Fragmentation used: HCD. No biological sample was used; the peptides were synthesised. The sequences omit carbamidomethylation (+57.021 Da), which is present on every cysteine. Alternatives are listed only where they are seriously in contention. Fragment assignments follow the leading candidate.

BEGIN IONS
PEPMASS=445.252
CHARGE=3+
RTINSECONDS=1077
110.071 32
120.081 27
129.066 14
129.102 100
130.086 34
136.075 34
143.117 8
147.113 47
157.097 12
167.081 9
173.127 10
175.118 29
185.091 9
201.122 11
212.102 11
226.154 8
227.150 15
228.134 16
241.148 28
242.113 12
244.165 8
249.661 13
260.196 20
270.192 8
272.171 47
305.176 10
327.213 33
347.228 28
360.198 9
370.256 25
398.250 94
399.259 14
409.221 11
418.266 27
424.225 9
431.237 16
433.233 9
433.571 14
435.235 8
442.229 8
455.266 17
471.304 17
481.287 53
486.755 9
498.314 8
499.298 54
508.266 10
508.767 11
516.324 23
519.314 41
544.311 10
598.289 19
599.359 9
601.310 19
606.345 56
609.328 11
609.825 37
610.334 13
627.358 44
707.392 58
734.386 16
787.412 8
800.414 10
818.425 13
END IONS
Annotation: 129.066 = int(GA) | 129.102 = y1-H2O | 130.086 = y1-NH3 | 147.113 = y1 | 201.122 = y4-NH3++ | 241.148 = b5-H2O++ | 260.196 = y2 | 270.192 = b2 | 305.176 = b6-H2O++ | 327.213 = b3 | 347.228 = y3 | 370.256 = a4 | 398.250 = b4 | 409.221 = y8-H2O++ | 418.266 = y4 | 471.304 = a5 | 481.287 = b5-H2O | 499.298 = b5 | 519.314 = y5 | 599.359 = a6 | 606.345 = y6 | 610.334 = b6-NH3 | 627.358 = b6 | 707.392 = y7 | 818.425 = y8-NH3
ID: RIGATQTSTASLK
Reliability: almost certain, 99%
Elemental formula: C55H100N18O20
Theoretical neutral mass: 1332.7361 Da
Explained intensity: 59%
Backbone bonds with an ion: 11 of 12